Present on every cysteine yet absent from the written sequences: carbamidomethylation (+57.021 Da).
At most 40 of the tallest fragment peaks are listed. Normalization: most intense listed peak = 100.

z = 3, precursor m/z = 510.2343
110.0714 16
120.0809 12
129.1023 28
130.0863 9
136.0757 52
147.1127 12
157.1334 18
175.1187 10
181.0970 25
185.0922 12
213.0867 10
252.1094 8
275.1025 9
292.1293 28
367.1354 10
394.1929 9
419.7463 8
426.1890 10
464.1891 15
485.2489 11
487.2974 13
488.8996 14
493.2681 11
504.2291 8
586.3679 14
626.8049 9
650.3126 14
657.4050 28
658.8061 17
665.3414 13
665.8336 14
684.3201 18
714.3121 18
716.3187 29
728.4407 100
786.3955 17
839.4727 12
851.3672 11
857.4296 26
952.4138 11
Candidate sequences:
1. PDGGHLTHGFM(+15.99)TDK | very strong, 99%
Modified residues: oxidation on M11
Calculated mass: 1527.6776 Da
Error: +2.2 ppm
Source protein: Serine hydroxymethyltransferase, cytosolic (SHMT1, P34896)
Protein's organism: Homo sapiens
Observed mass: 1527.681 Da
Matched peaks:
Imm-H 110.0714
Imm-F 120.0809
y1-H2O 129.1023
y1-NH3 130.0863
y1 147.1127
a2 185.0922
b2 213.0867
internal GGH 252.1094
internal DGGH 367.1354
y7-CH4SO++ 394.1929
y7++ 426.1890
b5 464.1891
prec-CH4SO+++ 488.8996
prec-H2O+++ 504.2291
y12-CH4SO++ 626.8049
y6-CH4SO 650.3126
y12++ 658.8061
y13-CH4SO++ 684.3201
y6 714.3121
y13++ 716.3187
y7 851.3672
y8 952.4138

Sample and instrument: Taxon: Homo sapiens. Fragmentation = HCD.